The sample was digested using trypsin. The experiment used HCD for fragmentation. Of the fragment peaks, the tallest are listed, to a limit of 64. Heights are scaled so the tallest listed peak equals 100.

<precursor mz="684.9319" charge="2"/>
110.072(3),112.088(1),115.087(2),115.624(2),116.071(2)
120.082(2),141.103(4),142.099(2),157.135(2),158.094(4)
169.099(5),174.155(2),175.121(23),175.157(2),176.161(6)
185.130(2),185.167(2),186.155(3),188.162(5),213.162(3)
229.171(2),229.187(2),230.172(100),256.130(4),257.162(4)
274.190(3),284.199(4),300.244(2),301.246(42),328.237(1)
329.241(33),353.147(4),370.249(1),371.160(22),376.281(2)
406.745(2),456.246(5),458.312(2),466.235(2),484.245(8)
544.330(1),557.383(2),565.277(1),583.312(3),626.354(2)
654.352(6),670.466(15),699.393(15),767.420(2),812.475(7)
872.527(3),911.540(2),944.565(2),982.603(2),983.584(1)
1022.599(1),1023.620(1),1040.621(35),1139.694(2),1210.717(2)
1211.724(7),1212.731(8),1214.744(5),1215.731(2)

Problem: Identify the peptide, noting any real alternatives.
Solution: [+229.1629]-VPASDIVALVR
Estimated probability: 99%

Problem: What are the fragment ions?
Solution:
112.09  imm. R-NH3
141.10  int(PA-CO)
157.14  int(AL-CO)
158.09  y_1-NH3
169.10  int(PA)
175.12  y_1
185.13  int(AL)
185.17  int(IV-CO)
213.16  int(IV)
230.17  intact tag
256.13  int(PAS)
257.16  y_2-NH3
274.19  y_2
284.20  int(IVA)
301.25  a_1
329.24  b_1
370.25  y_3-NH3
371.16  int(PASD)
458.31  y_4
484.25  int(PASDI)
557.38  y_5
583.31  int(PASDIV)
670.47  y_6
699.39  b_5
812.48  b_6
872.53  y_8
911.54  b_7
1022.60  y_10-H2O
1040.62  y_10

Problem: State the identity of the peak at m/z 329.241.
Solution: m/z 329.241 is identified as b_1, representing the first residue (V), charge 1+.

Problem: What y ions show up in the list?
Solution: y1, y2, y4, y5, y6, y8 and y10.

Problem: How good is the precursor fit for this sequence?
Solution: The calculated m/z comes out at 684.9242, for an error of +11.2 ppm.

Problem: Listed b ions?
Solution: b1, b5, b6 and b7.